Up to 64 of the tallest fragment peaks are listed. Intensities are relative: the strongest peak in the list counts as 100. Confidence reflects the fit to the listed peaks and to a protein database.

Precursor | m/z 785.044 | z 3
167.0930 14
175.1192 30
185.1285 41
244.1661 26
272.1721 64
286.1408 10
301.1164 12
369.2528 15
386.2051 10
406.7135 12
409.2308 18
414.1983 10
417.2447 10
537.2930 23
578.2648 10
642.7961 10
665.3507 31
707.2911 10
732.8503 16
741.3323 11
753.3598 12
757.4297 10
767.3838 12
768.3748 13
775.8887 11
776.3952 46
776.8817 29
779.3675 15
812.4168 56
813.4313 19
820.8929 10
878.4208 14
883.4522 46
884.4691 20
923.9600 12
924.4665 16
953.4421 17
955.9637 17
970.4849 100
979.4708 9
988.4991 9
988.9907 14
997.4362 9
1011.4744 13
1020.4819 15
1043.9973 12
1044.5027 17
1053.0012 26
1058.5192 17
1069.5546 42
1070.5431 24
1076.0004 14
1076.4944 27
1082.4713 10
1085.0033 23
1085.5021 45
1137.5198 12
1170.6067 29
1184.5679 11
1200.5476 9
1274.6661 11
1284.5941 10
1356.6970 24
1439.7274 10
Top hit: AIEEGVNHM(ox)WTVSAFQQHPR
Reliability: almost certain
Modified residues: oxidation on M9 | Elemental formula: C103H153N31O31S | Calculated mass: 2352.1069 Da | Neutral mass: 2352.110 Da
Identified fragments:
175.1192	y1
185.1285	b2
272.1721	y2
286.1408	internal EGV
406.7135	y6(2+)
409.2308	y3
537.2930	y4
642.7961	b11(2+)
665.3507	y5
779.3675	precursor-NH3(3+)
812.4168	y6
820.8929	y13(2+)
883.4522	y7
923.9600	y16-CH4SO(2+)
924.4665	y16-CH4SO(2+) isotope
955.9637	y16(2+)
970.4849	y8
997.4362	b9
1011.4744	y17-H2O(2+)
1020.4819	y17(2+)
1053.0012	y18-CH4SO(2+)
1069.5546	y9
1076.0004	y18-H2O(2+)
1076.4944	y18-NH3(2+)
1085.0033	y18(2+)
1085.5021	y18(2+) isotope
1170.6067	y10
1356.6970	y11
1439.7274	y12-CH4SO

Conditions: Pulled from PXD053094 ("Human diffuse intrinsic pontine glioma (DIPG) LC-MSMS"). The sample analysed here came from Homo sapiens. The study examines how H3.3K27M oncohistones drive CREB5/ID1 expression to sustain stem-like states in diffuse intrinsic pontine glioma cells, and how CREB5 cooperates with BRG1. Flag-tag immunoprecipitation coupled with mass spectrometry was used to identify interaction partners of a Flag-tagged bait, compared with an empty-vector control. The sample: material: anti-Flag immunoprecipitate from whole-cell lysate; extract: Flag affinity pull-down, SDS-PAGE gel bands. Protease: trypsin. Instrument used: Q Exactive HF. Fragmentation used: HCD.